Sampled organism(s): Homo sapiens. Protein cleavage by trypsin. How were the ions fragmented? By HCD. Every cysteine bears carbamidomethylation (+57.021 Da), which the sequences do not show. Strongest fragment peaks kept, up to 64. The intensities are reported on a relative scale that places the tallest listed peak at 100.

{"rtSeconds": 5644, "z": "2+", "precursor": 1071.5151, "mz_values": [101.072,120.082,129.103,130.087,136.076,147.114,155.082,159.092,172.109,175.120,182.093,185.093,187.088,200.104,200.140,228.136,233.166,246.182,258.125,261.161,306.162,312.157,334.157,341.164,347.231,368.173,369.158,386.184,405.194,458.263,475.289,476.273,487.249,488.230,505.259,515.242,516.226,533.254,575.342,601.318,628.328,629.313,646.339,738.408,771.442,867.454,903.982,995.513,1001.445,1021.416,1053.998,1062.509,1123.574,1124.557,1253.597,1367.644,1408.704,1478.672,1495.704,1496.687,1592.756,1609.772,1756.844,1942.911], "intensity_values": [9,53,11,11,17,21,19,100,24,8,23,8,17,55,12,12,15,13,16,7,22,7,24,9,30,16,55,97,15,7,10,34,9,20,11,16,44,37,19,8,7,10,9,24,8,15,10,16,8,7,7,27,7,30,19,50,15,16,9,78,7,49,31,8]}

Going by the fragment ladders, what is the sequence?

The neutral mass of the precursor (m/z 1071.5151, 2+) is 2141.016 Da.

y ions read from the C-terminal end; the starting point is water plus a proton (19.018):
y1 147.114: +128.096 = K
y2 246.182: +99.068 = V
y3 347.231: +101.049 = T
y4 476.273: +129.042 = a gap consistent with E
y5 575.342: +99.069 = V
y6 738.408: +163.066 = Y
y7 867.454: +129.046 = E
y8 995.513: +128.059 = Q
y9 1124.557: +129.044 = E
y10 1253.597: +129.040 = E
y11 1367.644: +114.047 = N
y12 1496.687: +129.043 = E
y13 1609.772: +113.085 = L/I
y14 1756.844: +147.072 = F
y15 1942.911: +186.067 = W
Step from the last y ion to MH+: 199.11 = a gap that fits A + Q (order open)

b ladder, read from the N-terminal end, beginning with a proton (1.007):
b2 200.104: +199.097 = a gap that fits A + Q (order open)
b3 386.184: +186.080 = W
b4 533.254: +147.070 = F
b5 646.339: +113.085 = L/I

Sequence with mass gaps: [199.097 Da]WFLENEEQEYV[129.042 Da]TVK. Leu and Ile weigh the same, so both are written L.

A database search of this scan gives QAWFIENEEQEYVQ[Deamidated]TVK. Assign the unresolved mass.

199.097 Da is QA, whose residues add up to 199.096.
129.042 Da is Q[Deamidated], whose residues add up to 129.043.
The whole peptide comes to 2140.995 Da, against 2141.016 measured.

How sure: 99%
Explained peaks:
159.092 Imm-W
386.184 b3
1496.687 y12
369.158 b3-17
200.104 b2
120.082 Imm-F
1367.644 y11
1609.772 y13
516.226 b4-17
533.254 b4
476.273 y4
1756.844 y14
1124.557 y9
347.231 y3
1062.509 precursor-18^2
172.109 a2
738.408 y6
334.157 int. WF
182.093 b2-18
306.162 int. WF-28
147.114 y1
575.342 y5
1253.597 y10
136.076 Imm-Y
1478.672 y12-18
515.242 b4-18
368.173 b3-18
258.125 int. AW
995.513 y8
867.454 y7
405.194 int. AWF
233.166 int. FI-28
246.182 y2
130.087 y1-17
505.259 a4
129.103 y1-18
629.313 b5-17
101.072 a1
646.339 b5
1001.445 b8-17
1942.911 y15
628.328 b5-18
458.263 y4-18
1592.756 y13-17
261.161 int. FI